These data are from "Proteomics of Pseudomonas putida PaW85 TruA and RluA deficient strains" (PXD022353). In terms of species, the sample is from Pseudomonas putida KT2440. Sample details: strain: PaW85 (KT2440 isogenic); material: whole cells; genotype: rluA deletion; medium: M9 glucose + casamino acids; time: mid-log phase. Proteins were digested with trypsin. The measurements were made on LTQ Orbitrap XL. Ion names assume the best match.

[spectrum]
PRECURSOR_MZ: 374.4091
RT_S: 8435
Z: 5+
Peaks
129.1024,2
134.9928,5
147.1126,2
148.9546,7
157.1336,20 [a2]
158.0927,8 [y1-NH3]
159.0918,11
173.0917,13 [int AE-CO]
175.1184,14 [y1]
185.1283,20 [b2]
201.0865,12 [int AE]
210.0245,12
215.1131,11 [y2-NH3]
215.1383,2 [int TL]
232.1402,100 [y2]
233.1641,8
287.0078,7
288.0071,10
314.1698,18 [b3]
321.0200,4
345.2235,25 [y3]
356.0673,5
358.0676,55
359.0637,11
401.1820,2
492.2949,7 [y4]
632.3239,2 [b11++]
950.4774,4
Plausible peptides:
  IAELFADKHHTLFLGR	high, 90%
Chemical formula: C87H134N24O22
Error: -0.7 ppm
Bond coverage: 7 of 15
Neutral mass: 1867.009 Da
Stretches of unproven order: I1-A2, L4-T11